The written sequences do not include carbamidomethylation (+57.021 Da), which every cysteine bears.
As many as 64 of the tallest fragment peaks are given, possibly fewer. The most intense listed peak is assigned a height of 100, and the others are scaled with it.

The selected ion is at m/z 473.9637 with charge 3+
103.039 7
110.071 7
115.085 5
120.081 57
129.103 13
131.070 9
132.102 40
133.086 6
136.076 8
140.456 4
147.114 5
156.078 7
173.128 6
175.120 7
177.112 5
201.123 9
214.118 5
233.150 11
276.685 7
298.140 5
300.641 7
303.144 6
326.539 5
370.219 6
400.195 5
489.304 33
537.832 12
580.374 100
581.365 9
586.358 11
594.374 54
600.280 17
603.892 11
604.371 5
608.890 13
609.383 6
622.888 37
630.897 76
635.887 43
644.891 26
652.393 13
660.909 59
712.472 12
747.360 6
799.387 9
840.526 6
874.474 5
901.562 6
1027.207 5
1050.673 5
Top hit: VNRPIQLRPITL
Probability: 99%
Theoretical neutral mass: 1418.8722 Da; Error: -2.0 ppm; Protein: Cytochrome B pre-mRNA-processing protein 2 (CBP2, P03874); Position in protein: 524-535; Species: Saccharomyces cerevisiae; Measured neutral mass: 1418.869 Da; Specificity: one end was not made by the enzyme; Stretches of unproven order: P4-I5, L7-R8
Peaks accounted for:
103.039 7 ?
110.071 7 ?
115.085 5 ?
120.081 57 ?
129.103 13 ?
131.070 9 ?
132.102 40 y1
133.086 6 ?
136.076 8 ?
140.456 4 ?
147.114 5 ?
156.078 7 ?
173.128 6 ?
175.120 7 ?
177.112 5 ?
201.123 9 ?
214.118 5 b2
233.150 11 y2
276.685 7 ?
298.140 5 ?
300.641 7 ?
303.144 6 ?
326.539 5 ?
370.219 6 b3
400.195 5 ?
489.304 33 b8++
537.832 12 b9++
580.374 100 ?
581.365 9 ?
586.358 11 ?
594.374 54 b10++
600.280 17 ?
603.892 11 y10++
604.371 5 ?
608.890 13 ?
609.383 6 ?
622.888 37 ?
630.897 76 ?
635.887 43 b11-H2O++
644.891 26 b11++
652.393 13 y11-NH3++
660.909 59 y11++
712.472 12 y6
747.360 6 ?
799.387 9 ?
840.526 6 y7
874.474 5 ?
901.562 6 ?
1027.207 5 ?
1050.673 5 y9

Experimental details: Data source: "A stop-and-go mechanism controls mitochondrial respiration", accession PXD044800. Derived from Saccharomyces cerevisiae. Experimental condition: material: mitochondria. Cleavage enzyme: trypsin. Measurements were performed with Orbitrap Exploris 480 as the instrument.